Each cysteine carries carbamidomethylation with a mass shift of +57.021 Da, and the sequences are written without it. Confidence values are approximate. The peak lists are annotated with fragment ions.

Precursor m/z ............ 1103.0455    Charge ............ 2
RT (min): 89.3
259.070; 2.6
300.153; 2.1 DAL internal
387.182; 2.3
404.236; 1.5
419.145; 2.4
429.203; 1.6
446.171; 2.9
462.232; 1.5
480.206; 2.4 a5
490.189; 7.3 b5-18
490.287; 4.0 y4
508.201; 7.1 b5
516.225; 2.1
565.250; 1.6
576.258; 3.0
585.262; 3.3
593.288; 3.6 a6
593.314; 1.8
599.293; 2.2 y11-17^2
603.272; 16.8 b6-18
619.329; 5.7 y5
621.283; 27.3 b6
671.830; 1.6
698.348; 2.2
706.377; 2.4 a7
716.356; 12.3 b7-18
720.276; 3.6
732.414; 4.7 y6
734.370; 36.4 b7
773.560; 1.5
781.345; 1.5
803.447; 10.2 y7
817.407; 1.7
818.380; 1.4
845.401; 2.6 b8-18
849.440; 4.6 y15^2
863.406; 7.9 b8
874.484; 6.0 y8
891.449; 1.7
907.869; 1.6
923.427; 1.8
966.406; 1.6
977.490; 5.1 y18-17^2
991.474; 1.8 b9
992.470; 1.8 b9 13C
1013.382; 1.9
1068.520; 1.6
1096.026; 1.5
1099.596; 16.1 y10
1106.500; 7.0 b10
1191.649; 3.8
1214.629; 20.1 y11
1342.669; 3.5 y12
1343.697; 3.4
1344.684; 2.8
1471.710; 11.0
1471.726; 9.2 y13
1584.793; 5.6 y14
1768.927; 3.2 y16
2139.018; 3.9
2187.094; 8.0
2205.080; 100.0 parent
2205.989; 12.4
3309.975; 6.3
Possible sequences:
1. SFSDALIEQDPQAALEELTK | almost certain
Modifications: none
Molecular formula: C96H153N23O36
Calculated mass: 2204.0849 Da
Mass error: -3.8 ppm
Share of listed intensity explained: 77%
Protein: Protein SGT1 homolog (SUGT1, Q2KIK0)
Protein positions: 18-37
Protein's organism: Bos taurus
Observed mass: 2204.076 Da

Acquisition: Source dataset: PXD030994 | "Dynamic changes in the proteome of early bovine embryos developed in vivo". Derived from Bos taurus. Proteins were digested with trypsin. The mass spectrometer used for acquisition was timsTOF Pro.